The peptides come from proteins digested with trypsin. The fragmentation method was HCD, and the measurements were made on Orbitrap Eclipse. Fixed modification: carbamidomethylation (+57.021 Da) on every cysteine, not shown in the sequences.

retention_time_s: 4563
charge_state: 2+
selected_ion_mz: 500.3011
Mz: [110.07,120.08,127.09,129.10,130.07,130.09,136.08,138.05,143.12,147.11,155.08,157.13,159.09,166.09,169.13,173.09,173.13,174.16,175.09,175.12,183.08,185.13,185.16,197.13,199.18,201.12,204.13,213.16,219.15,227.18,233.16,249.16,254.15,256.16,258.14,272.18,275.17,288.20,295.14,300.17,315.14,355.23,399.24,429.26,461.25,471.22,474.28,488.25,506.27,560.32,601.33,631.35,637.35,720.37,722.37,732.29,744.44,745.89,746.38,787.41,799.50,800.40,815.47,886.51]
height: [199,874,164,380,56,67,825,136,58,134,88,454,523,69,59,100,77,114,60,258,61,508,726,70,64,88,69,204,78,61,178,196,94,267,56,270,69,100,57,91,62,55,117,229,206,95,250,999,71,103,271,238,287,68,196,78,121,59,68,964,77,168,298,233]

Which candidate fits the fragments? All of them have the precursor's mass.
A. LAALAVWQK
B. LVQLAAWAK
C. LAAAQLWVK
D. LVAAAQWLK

Chosen: A (LAALAVWQK). The number of matched b and y ions is 10 for A, 3 for B, 6 for C and 4 for D.

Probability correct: 0.99
Annotation: {"y1": 147.11, "y2": 275.17, "y3": 461.25, "y4": 560.32, "y5": 631.35, "y6": 744.44, "y7": 815.47, "y8": 886.51, "b2": 185.13, "b3": 256.16, "y1-18": 129.10, "y1-17": 130.09, "y2-17": 258.14, "a2": 157.13, "ALAV internal": 355.23, "imm. W": 159.09}
Probably mixed in: LVWIPSER (2+), giving y1 175.12, b2 213.16, b3 399.24, y4 488.25, y5 601.33, y6 787.41